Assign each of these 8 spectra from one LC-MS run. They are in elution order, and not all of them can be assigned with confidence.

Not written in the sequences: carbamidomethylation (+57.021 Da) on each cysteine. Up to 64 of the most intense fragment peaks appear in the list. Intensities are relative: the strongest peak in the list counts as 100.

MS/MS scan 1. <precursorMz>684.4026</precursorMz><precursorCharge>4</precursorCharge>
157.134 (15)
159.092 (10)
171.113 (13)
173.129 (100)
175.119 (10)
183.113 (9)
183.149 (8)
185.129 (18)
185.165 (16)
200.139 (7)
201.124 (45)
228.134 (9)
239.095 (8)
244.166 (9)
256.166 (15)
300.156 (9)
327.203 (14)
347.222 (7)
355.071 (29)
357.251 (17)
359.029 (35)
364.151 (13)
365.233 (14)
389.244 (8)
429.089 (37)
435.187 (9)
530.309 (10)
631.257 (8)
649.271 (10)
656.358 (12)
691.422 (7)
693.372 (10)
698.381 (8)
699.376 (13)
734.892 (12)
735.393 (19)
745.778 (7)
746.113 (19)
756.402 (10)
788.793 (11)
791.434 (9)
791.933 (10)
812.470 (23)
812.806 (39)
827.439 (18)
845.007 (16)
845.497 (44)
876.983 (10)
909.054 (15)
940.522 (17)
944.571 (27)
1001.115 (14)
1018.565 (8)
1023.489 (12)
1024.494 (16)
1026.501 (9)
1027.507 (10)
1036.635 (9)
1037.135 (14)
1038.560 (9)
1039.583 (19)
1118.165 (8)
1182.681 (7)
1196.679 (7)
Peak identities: 357.25 [y(3) +PIK]; 845.01 [y(15)^2]; 909.05 [y(16)^2 +K]; 944.57 [y(17)^2 +A]; 1001.12 [y(18)^2 +I]; 1036.64 [y(19)^2 +A]; 691.42 [y(19)^3]; 1118.17 [y(20)^2 +Y]; 745.78 [y(20)^3]; 1182.68 [y(21)^2 +E]; 788.79 [y(21)^3]; 812.47 [y(22)^3 +A]; 845.50 [y(23)^3 +V]; 201.12 [b(2) +TV]; 183.11 [b(2)-H2O]; 173.13 [a(2)]; 256.17 [int. AIA]; 300.16 [int. VAE]; 364.15 [int. AEY]; 435.19 [int. AEYA]; 812.81 [y(22)^3 iso1]; 1037.14 [y(19)^2 iso1]
Candidates:
  TVVAEYAIAKSLAAKQRVIYTTPIK | strong
Error: +0.7 ppm
From protein: RNA helicase (Mtr4, Q9Y134)
Protein positions: 180-204
Neutral mass: 2733.581 Da

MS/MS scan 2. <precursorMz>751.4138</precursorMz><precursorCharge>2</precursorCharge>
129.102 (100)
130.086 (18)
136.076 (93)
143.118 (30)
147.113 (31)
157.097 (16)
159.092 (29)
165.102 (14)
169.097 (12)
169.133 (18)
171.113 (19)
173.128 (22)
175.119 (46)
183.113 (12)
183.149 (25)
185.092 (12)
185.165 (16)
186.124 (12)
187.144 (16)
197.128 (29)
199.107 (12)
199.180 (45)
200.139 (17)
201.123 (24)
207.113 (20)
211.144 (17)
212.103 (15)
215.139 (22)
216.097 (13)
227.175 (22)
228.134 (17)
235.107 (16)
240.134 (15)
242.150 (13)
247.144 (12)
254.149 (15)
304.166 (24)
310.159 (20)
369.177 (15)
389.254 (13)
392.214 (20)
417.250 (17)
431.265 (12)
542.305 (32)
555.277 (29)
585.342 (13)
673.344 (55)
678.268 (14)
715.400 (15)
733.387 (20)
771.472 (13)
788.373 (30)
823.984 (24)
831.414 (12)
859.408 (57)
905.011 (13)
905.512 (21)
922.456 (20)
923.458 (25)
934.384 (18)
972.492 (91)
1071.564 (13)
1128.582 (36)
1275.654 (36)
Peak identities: 175.12 [y(1) +R]; 542.31 [y(5)]; 673.34 [y(6) +M]; 788.37 [y(7) +D]; 859.41 [y(8) +A]; 972.49 [y(9) +I]; 1071.56 [y(10) +V]; 1128.58 [y(11) +G]; 1275.65 [y(12) +F]; 227.18 [b(2) +LI]; 431.27 [b(4) +FG]; 199.18 [a(2)]; 254.15 [int. PGV]; 304.17 [int. FGV]; 417.25 [int. IFGV]
Candidates:
  LIFGVIADMPGVNR | very strong
Error: +0.5 ppm
From protein: Karmoisin, isoform B (kar, C8VV48)
Protein positions: 349-362
Neutral mass: 1500.813 Da

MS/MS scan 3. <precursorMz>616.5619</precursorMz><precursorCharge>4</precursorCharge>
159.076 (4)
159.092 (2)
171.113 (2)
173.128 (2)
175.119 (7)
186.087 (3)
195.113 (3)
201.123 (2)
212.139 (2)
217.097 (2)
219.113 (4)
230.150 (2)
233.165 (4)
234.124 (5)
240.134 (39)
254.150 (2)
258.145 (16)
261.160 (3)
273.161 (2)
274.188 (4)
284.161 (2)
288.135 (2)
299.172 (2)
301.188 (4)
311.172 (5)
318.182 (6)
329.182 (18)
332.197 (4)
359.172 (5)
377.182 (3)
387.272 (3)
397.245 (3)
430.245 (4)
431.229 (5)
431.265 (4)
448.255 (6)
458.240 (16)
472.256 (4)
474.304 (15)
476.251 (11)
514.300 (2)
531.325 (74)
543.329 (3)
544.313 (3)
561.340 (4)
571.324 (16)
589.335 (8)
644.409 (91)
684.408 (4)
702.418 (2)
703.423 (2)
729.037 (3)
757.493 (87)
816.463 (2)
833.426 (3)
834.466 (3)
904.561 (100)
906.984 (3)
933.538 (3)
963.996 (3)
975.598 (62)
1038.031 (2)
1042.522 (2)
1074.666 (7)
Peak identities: 833.43 [y(6)]; 964.00 [y(15)^2]; 230.15 [y(2)-H2O]; 234.12 [a(2)]
Candidates:
  NFQFDFLRPQHSLFQYFTK | weak
Neutral mass: 2462.218 Da
Likely co-fragmented peptide: GTVAFIIGSLVR, 2+, precursor 616.87. Ions: 159.08 [b(2)]; 175.12 [y(1)]; 258.15 [b(3)]; 274.19 [y(2)]; 329.18 [b(4)]; 387.27 [y(3)]; 474.30 [y(4)]; 476.25 [b(5)]; 531.33 [y(5)]; 589.34 [b(6)]; 644.41 [y(6)]; 702.42 [b(7)]; 757.49 [y(7)]; 904.56 [y(8)]; 975.60 [y(9)]; 1074.67 [y(10)]

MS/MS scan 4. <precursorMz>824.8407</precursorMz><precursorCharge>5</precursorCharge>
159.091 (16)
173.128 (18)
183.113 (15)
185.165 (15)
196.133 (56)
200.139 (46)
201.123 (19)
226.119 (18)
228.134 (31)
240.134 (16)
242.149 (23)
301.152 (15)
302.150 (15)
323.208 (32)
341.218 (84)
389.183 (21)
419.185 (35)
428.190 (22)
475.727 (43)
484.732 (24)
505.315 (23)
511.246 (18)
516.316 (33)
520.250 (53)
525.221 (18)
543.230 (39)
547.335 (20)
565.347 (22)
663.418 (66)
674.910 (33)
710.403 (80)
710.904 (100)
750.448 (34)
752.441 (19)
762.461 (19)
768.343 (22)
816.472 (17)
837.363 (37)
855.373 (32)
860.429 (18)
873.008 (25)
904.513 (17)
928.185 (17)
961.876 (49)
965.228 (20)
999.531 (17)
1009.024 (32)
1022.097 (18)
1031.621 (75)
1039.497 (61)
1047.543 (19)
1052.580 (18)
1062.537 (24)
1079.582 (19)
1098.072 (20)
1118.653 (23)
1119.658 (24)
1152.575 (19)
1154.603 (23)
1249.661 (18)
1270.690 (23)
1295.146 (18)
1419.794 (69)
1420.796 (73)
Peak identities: 341.22 [y(3) +PPK]; 663.42 [y(6) +PPK]; 750.45 [y(7) +S]; 1031.62 [y(10) +PAL]; 516.32 [y(10)^2]; 1118.65 [y(11) +S]; 1419.79 [y(14) +PGF]; 710.40 [y(14)^2]; 543.23 [b(5)]; 768.34 [b(7) +PQ]; 855.37 [b(8) +S]; 428.19 [b(8)^2]; 484.73 [b(9)^2 +L]; 1039.50 [b(10) +A]; 520.25 [b(10)^2]; 1152.58 [b(11) +L]; 323.21 [y(3)-H2O]; 525.22 [b(5)-H2O]; 837.36 [b(8)-H2O]; 419.19 [b(8)-H2O^2]; 475.73 [b(9)-H2O^2]; 511.25 [b(10)-H2O^2]; 173.13 [int. SL-CO]; 183.11 [int. SL-H2O]; 200.14 [int. NL-CO]; 201.12 [int. SL]; 226.12 [int. PQ]; 228.13 [int. NL]; 242.15 [int. LQ]; 302.15 [int. PGF]; 389.18 [int. PGFS]; 710.90 [y(14)^2 iso1]; 1119.66 [y(11) iso1]; 1420.80 [y(14) iso1]
Candidates:
  NGHSFPQSLALSTLQFLSVCKSANLPGFSPALSPPKPPK | strong
Error: +1.3 ppm
Neutral mass: 4119.167 Da

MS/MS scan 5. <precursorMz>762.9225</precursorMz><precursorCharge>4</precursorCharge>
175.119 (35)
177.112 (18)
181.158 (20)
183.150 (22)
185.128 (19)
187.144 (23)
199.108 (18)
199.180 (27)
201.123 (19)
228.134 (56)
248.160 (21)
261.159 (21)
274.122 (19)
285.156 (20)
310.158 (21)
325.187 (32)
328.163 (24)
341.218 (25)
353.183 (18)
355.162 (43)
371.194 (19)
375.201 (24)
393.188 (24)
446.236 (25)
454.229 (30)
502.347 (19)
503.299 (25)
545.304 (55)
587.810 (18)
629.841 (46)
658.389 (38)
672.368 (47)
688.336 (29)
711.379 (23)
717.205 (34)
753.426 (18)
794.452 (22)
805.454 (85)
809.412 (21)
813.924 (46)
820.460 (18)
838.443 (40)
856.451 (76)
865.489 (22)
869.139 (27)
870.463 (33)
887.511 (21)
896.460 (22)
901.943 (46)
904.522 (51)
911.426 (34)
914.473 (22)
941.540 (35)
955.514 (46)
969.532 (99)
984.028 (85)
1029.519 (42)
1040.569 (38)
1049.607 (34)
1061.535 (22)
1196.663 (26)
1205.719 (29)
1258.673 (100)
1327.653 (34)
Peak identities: 248.16 [y(2) +TK]; 1327.65 [y(12)]; 813.92 [y(15)^2 +VSI]; 870.46 [y(16)^2 +I]; 955.51 [y(18)^2 +GL]; 984.03 [y(19)^2 +G]; 1040.57 [y(20)^2 +I]; 672.37 [b(6)]; 856.45 [b(8) +PS]; 969.53 [b(9) +I]; 1196.66 [b(12) +IGG]; 838.44 [b(8)-H2O]; 187.14 [a(2)]; 941.54 [a(9)]; 228.13 [int. IGG]; 341.22 [int. IIGG]
Candidates:
  ITSRVDPSIIGGLIVSIGDKYVDMSIATK | strong
Error: +1.1 ppm
Neutral mass: 3047.661 Da

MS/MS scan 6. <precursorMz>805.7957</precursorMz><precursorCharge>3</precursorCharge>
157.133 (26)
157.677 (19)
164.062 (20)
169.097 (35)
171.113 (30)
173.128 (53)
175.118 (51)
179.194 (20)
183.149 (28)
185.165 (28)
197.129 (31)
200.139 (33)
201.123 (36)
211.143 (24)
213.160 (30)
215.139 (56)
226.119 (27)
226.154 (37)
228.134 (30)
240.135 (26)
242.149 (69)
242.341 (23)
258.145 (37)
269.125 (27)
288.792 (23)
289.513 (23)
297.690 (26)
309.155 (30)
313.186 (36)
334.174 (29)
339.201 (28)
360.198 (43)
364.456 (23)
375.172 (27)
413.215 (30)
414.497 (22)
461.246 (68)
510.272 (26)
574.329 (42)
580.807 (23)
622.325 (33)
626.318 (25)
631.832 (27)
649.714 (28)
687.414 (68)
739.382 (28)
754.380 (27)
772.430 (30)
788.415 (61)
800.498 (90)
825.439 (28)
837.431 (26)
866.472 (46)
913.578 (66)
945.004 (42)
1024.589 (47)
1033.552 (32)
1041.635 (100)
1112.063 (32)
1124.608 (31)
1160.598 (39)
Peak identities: 175.12 [y(1) +R]; 360.20 [y(3) +GQ]; 461.25 [y(4) +T]; 574.33 [y(5) +L]; 687.41 [y(6) +L]; 800.50 [y(7) +L]; 913.58 [y(8) +L]; 1041.64 [y(9) +Q]; 1160.60 [b(11)]; 580.81 [b(11)^2]; 622.33 [b(12)-H2O^2]; 339.20 [int. PLQ]
Candidates:
  SNATPHLTPLQTLQLLLLTGQR | strong
Error: +0.3 ppm
From protein: RH40246p (Dmel\CG5612, Q8SXF2)
Protein positions: 341-362
Neutral mass: 2414.365 Da

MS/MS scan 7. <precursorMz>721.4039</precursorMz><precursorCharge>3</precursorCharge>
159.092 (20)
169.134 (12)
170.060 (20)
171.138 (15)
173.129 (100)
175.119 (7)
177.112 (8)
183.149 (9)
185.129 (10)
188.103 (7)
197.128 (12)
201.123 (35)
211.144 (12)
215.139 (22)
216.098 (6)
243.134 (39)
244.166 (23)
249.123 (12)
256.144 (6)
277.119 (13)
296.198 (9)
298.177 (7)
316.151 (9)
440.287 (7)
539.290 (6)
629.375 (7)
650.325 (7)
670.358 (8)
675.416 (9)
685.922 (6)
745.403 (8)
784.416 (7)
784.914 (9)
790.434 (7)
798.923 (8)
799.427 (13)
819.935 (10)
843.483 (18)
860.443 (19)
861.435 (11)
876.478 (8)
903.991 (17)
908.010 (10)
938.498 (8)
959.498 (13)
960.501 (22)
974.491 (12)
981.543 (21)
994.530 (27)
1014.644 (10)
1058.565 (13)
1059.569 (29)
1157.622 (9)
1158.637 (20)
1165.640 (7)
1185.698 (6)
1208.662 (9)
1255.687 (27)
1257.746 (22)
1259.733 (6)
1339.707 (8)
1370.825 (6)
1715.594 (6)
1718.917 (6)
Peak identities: 244.17 [y(2) +PK]; 1014.64 [y(8)]; 1257.75 [y(10) +GW]; 629.38 [y(10)^2]; 1370.83 [y(11) +I]; 685.92 [y(11)^2]; 843.48 [y(14)^2 +SLD]; 908.01 [y(15)^2 +E]; 981.54 [y(16)^2 +F]; 201.12 [b(2) +TV]; 173.13 [a(2)]; 316.15 [int. SLD]; 159.09 [Imm-W]
Candidates:
  TVFESLDIGWQLLRIFPK | strong
Error: -1.7 ppm
From protein: V-type proton ATPase subunit B (Vha55, P31409)
Protein positions: 452-469
Neutral mass: 2161.190 Da

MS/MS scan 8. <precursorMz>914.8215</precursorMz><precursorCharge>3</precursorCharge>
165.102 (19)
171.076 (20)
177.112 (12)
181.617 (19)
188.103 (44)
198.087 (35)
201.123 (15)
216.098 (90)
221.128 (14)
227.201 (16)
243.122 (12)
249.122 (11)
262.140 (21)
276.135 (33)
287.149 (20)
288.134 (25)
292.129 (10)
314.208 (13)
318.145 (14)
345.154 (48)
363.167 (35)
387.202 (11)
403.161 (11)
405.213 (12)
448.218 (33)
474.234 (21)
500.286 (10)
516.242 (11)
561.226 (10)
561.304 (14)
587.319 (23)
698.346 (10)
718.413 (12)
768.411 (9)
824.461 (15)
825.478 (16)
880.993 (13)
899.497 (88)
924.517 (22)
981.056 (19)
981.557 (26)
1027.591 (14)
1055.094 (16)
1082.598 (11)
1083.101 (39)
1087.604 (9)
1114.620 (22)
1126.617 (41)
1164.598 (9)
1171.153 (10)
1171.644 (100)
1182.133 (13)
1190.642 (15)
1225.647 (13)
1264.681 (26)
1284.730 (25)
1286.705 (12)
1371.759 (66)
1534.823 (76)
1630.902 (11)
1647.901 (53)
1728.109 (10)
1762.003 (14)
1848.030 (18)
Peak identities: 262.14 [y(2) +DK]; 448.22 [y(3) +W]; 561.30 [y(4) +L]; 899.50 [y(7) +PLQ]; 1027.59 [y(8) +K]; 1114.62 [y(9) +S]; 1171.64 [y(10) +G]; 1284.73 [y(11) +I]; 1371.76 [y(12) +S]; 1534.82 [y(13) +Y]; 1647.90 [y(14) +L]; 824.46 [y(14)^2]; 880.99 [y(15)^2 +I]; 1848.03 [y(16) +S]; 924.52 [y(16)^2]; 981.06 [y(17)^2 +L]; 1083.10 [y(19)^2 +GF]; 1126.62 [y(20)^2 +S]; 1190.64 [y(21)^2 +Q]; 216.10 [b(2) +NT]; 363.17 [b(3) +F]; 1182.13 [y(21)-NH3^2]; 198.09 [b(2)-H2O]; 345.15 [b(3)-H2O]; 561.23 [b(5)-NH3]; 188.10 [a(2)]; 201.12 [int. LS]; 221.13 [int. TF-CO]; 249.12 [int. TF]; 276.14 [int. FQ]; 292.13 [int. SGF]; 314.21 [int. LSI]; 405.21 [int. SGFL]; 981.56 [y(17)^2 iso1]
Candidates:
  NTFQSGFLSILYSIGSKPLQLWDK | very strong
Error: -0.1 ppm
From protein: Cilia- and flagella-associated protein 20 (Bug22, Q9VKV8)
Protein positions: 4-27
Neutral mass: 2741.443 Da

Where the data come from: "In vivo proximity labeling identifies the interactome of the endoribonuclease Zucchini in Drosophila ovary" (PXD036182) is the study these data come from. Sample species: Drosophila melanogaster. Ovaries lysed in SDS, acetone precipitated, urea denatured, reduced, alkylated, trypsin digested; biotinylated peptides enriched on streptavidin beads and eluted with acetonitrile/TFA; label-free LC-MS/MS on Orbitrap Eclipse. Recorded for this sample: material: ovary; genotype: transgenic Zucchini-TurboID; treatment: bait: Zucchini-TurboID; extract: streptavidin-enriched biotinylated peptides. Digestion enzyme: trypsin. Fragment spectra were generated by HCD and measured on Orbitrap Eclipse.